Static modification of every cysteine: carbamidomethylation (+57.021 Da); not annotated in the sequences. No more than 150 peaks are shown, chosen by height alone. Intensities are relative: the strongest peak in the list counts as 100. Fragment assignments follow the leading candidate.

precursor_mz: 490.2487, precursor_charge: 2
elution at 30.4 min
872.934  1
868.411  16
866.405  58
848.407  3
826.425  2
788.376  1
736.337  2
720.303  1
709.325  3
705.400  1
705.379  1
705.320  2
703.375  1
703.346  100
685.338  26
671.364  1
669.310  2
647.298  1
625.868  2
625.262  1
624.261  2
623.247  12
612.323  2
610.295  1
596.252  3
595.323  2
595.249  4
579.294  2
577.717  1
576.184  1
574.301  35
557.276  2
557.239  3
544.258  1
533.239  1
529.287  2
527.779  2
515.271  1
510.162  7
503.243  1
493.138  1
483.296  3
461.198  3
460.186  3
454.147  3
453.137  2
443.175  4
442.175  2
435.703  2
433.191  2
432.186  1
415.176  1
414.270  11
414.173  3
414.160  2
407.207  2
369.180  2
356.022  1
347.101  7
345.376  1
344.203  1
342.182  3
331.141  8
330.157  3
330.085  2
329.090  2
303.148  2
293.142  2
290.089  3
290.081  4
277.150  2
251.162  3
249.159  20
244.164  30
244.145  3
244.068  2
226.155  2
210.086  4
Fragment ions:
y2 +PK 244.164
y4 +GL 414.270
y5 +C 574.301
y6 +E 703.346
y7 +Y 866.405
b2 +LY 277.150
b5 +ECG 623.247
b6 +L 736.337
y2-H2O 226.155
y5-NH3 557.276
y6-H2O 685.338
y7-H2O 848.407
a2 249.159
a5 595.249
int. EC 290.081
int. ECG-H2O 329.090
int. CGL 331.141
int. ECG 347.101
int. ECGL 460.186
int. YECG 510.162
a5 iso1 596.252
Peptide call: LYECGLPK
Probability: 99%
Modifications: only the fixed ones
Chemical formula: C44H70N10O13S
Calculated mass: 978.4845 Da
Error: -1.6 ppm
Cleavages seen: 6 of 7
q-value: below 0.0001
Protein: DNA-directed RNA polymerase subunit beta' (rpoC, A5FIJ4)
Residues: 384-391
Protein's organism: Flavobacterium johnsoniae
Observed mass: 978.483 Da
Residues the ladder does not order: P7-K8

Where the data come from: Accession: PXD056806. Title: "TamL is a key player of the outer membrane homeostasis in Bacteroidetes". Sampled organism(s): Flavobacterium johnsoniae. Sample details: medium: CYE medium. The protease used was trypsin. Measurements were performed with timsTOF Pro as the instrument.